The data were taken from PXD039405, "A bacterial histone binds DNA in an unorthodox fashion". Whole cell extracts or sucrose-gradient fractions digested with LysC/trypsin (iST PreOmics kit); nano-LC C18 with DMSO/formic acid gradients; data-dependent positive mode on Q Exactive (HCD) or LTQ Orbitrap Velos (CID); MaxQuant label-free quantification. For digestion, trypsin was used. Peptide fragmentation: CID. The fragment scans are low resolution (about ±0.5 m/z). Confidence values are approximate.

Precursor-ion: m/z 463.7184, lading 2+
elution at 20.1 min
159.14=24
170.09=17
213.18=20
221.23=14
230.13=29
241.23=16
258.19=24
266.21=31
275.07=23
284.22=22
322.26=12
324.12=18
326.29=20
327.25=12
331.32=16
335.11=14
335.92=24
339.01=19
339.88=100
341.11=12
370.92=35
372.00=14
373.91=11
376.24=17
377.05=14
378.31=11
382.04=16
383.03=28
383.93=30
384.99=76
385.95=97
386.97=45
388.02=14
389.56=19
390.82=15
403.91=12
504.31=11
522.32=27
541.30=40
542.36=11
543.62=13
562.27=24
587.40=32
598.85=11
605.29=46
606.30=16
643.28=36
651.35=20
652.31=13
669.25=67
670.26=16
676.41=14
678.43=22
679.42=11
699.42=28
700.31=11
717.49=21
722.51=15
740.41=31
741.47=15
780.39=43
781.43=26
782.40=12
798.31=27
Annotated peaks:
* 669.25 = y5
* 780.39 = b6
* 643.28 = b5
* 370.92 = y6^2+
* 740.41 = y6
* 266.21 = y2-18
* 230.13 = a2
* 522.32 = y4
* 781.43 = b6 isotope
* 258.19 = b2
* 284.22 = y2
* 651.35 = y5-18
* 670.26 = y5 isotope
* 741.47 = y6 isotope
* 504.31 = y4-18
Candidates, best first:
#1 WAM(+15.99)THHK [0.95]
PTMs: oxidation on M3 | Chemical formula: C41H59N13O10S | Matched intensity: 27% | Backbone bonds with an ion: 5 of 6 | Species: Bdellovibrio bacteriovorus | Residues the ladder does not order: T4-H5